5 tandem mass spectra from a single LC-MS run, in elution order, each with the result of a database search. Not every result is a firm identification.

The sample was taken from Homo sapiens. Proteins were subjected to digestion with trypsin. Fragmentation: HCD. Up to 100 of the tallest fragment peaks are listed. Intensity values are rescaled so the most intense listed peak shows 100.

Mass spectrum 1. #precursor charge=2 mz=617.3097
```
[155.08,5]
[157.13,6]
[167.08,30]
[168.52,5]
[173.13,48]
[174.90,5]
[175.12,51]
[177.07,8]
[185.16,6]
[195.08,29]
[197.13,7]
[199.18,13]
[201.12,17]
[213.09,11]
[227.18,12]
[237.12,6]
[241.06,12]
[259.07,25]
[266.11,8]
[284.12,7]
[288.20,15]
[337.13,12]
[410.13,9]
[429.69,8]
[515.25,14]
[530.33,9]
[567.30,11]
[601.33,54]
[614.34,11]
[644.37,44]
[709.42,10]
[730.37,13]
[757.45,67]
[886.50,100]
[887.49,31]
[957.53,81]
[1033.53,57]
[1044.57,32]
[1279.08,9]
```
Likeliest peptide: [+42.0106]-M[+15.9949]SAEINEIIR
Confidence in the match: firm, 99%
Peak annotations: y(1) +R = 175.12, y(2) +I = 288.20, y(4) +EI = 530.33, y(5) +N = 644.37, y(6) +I = 757.45, y(7) +E = 886.50, y(8) +A = 957.53, y(9) +S = 1044.57, b(2)-64 = 213.09, b(2)-18 = 259.07, b(3)-64 = 284.12, II-28 internal = 199.18, II internal = 227.18

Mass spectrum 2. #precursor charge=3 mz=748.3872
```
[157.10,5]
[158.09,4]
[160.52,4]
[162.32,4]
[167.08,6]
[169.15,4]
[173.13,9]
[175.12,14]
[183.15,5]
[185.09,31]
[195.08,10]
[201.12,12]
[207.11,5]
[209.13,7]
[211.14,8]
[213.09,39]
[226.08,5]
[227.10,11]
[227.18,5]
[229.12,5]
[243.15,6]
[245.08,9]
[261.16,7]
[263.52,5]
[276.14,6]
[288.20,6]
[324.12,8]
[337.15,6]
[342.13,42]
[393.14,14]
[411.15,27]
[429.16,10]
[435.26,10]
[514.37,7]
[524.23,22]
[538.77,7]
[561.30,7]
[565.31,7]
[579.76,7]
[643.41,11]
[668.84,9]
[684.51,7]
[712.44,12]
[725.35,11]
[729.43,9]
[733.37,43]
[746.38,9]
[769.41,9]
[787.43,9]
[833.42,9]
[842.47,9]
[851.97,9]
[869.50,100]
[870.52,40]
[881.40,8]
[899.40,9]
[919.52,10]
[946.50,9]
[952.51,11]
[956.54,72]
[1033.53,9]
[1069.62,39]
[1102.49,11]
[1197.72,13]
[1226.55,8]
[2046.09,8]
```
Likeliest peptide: [+42.0106]-EGESLEDLMKLSPEELLLR
Confidence in the match: good, 90%
Peak annotations: y(1) +R = 175.12, y(2) +L = 288.20, y(4) +LL = 514.37, y(5) +E = 643.41, y(7) +PE = 869.50, y(7)^2 = 435.26, y(8) +S = 956.54, y(9) +L = 1069.62, y(10) +K = 1197.72, y(1)-17 = 158.09

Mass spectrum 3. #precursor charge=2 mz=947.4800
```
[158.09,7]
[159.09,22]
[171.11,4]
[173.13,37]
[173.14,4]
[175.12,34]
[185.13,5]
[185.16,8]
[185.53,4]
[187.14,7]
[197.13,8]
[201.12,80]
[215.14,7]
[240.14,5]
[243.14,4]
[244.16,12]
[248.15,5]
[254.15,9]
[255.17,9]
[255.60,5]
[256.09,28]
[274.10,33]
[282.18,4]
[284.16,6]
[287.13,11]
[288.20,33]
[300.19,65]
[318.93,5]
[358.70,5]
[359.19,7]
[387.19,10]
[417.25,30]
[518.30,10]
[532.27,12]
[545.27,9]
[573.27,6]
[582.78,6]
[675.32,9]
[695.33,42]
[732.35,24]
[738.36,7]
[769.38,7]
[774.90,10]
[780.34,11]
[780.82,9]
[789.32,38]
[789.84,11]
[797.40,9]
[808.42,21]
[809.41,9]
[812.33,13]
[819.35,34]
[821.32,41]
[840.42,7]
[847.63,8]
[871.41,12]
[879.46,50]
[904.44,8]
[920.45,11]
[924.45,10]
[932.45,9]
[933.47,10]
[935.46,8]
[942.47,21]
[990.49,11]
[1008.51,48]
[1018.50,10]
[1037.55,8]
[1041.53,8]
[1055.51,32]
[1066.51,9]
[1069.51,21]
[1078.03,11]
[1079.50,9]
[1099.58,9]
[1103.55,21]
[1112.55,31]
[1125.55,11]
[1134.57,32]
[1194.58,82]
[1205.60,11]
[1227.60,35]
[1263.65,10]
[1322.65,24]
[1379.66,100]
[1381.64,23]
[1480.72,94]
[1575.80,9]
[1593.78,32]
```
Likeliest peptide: SLVLTGQWEALYDEIR at M+1
Confidence in the match: good, 90%
Peak annotations: y(1) +R = 175.12, y(2) +I = 288.20, y(3) +E = 417.25, y(4) +D = 532.27, y(5) +Y = 695.33, y(6) +L = 808.42, y(7) +A = 879.46, y(8) +E = 1008.51, y(9) +W = 1194.58, y(10) +Q = 1322.65, y(11) +G = 1379.66, y(12) +T = 1480.72, y(13) +L = 1593.78, y(13)^2 = 797.40, b(2) +SL = 201.12, b(3) +V = 300.19, y(1)-17 = 158.09, y(8)-18 = 990.49, y(12)-17^2 = 732.35, y(13)-18 = 1575.80, b(3)-18 = 282.18, a(2) = 173.13, AL internal = 185.13, LT-28 internal = 187.14, LT-18 internal = 197.13, LT internal = 215.14, EI internal = 243.14, immonium W = 159.09

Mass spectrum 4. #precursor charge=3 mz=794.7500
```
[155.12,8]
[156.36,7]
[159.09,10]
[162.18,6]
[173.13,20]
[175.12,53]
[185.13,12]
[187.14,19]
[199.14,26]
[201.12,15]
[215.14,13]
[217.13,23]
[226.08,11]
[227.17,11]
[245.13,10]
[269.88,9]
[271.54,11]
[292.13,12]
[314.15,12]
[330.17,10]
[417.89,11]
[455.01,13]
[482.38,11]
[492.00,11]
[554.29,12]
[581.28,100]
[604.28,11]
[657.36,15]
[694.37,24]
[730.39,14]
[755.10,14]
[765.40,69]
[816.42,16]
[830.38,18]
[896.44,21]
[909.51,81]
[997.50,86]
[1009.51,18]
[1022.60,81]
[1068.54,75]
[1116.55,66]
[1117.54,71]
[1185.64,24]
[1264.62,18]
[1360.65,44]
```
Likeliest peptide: AAARPLLTDLYQATMALGYWR at M+1
Confidence in the match: fair, 75%
Close rivals: AAARPLLTDLYQ[+0.9840]ATMALGYWR, speculative, 15%
Peak annotations for the leading candidate: y(1) +R = 175.12, y(4) +GYW = 581.28, y(5) +L = 694.37, y(6) +A = 765.40, y(7) +M = 896.44, y(8) +T = 997.50, y(9) +A = 1068.54, b(9) = 909.51, b(10) +L = 1022.60, b(11) +Y = 1185.64, b(12)^2 +Q = 657.36, AL internal = 185.13, LT-28 internal = 187.14, LT internal = 215.14, LL internal = 227.17, YQ internal = 292.13, LTD internal = 330.17, immonium W = 159.09

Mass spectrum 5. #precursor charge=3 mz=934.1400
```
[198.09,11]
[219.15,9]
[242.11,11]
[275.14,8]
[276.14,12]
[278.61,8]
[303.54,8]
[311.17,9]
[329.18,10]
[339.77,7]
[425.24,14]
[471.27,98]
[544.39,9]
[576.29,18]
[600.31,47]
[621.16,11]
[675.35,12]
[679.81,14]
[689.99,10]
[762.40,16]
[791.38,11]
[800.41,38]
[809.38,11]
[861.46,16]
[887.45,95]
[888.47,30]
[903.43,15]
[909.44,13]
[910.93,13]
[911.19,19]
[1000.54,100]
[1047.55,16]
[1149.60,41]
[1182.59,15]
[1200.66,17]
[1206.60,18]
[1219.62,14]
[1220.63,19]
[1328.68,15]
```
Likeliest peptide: VFQSSANYAENFIQSIISTVEPAQR at M+1
Confidence in the match: good, 90%
Peak annotations: y(4) = 471.27, y(5) +E = 600.31, y(7) +TV = 800.41, y(8) +S = 887.45, y(9) +I = 1000.54, y(11) +SI = 1200.66, a(2) = 219.15, FQ internal = 276.14, IQS-18 internal = 311.17, IQS internal = 329.18